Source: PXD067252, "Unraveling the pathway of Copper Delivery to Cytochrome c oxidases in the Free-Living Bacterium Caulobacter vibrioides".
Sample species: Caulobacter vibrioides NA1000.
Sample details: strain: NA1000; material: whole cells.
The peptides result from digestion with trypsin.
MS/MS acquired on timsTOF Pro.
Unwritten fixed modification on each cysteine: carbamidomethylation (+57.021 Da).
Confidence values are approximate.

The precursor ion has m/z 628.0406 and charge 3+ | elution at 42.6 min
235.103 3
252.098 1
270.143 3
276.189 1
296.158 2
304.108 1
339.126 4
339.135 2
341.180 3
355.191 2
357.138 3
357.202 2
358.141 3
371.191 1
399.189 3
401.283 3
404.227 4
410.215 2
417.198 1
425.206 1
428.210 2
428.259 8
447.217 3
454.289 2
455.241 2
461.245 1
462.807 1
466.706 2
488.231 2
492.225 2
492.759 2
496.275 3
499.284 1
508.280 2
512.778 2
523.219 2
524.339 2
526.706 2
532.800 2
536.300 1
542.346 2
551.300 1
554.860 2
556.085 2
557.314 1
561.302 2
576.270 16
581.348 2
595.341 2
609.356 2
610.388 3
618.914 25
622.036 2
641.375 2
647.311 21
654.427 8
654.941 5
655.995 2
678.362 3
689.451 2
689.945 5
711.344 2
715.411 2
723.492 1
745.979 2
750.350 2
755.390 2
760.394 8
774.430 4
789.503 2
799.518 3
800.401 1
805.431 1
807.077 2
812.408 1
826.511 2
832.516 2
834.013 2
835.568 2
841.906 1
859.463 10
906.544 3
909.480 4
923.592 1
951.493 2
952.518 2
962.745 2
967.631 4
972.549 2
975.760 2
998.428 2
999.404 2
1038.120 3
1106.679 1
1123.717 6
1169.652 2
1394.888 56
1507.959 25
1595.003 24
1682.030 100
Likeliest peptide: AESSLSAIRPAATILLLR, 0.99
Modified residues: none | Monoisotopic mass: 1881.1047 Da | Backbone bonds with an ion: 9 of 17 | Species: Caulobacter vibrioides | Measured neutral mass: 1881.100 Da
What each peak is: y16 (1682.030), y13 (1394.888), y14 (1507.959), y11^2+ (618.914), y15 (1595.003), y12^2+ (654.427), int SAIR (428.259), y10 (1123.717), y9 (967.631), y3 (401.283), int PAAT (341.180), y11-17^2+ (610.388), b4-18 (357.138), precursor-18^3+ (622.036), b5 (488.231), y16-18^2+ (832.516), y15-17^2+ (789.503), y14-17^2+ (745.979), int ESSL (417.198)